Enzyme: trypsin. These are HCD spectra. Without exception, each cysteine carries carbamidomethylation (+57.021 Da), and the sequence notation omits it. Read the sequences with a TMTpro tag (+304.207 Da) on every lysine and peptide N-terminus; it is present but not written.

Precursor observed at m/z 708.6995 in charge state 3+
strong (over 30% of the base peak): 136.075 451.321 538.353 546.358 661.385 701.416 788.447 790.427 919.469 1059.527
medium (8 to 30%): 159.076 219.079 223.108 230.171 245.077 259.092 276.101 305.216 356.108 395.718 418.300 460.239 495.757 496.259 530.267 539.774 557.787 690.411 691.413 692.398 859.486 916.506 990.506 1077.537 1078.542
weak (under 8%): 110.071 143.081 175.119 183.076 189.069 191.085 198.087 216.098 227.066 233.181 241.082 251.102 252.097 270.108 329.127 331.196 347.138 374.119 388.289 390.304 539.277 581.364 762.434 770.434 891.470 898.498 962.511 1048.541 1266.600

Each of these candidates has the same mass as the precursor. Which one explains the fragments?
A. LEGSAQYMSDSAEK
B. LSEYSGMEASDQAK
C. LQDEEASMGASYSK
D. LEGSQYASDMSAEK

C: LQDEEASMGASYSK.

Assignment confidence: confident
Fragment ions: Y immonium at 136.075, AS internal at 159.076, MG internal at 189.069, SM-CO internal at 191.085, GAS-H2O internal at 198.087, GAS internal at 216.098, SM internal at 219.079, SY-CO internal at 223.108, DE-H2O internal at 227.066, EE-H2O internal at 241.082, DE internal at 245.077, SY internal at 251.102, EE internal at 259.092, SMG internal at 276.101, intact tag at 305.216, ASMG internal at 347.138, DEE-H2O internal at 356.108, DEE internal at 374.119, a1 at 390.304, b1 at 418.300, y1 at 451.321, y2 at 538.353, b2 at 546.358, b3 at 661.385, y3 at 701.416, a4 at 762.434, y4-H2O at 770.434, y4 at 788.447, b4 at 790.427, y5 at 859.486, a5 at 891.470, y6-H2O at 898.498, y6 at 916.506, b5 at 919.469, a6 at 962.511, b6 at 990.506, b7-H2O at 1059.527, b7 at 1077.537, b7 iso1 at 1078.542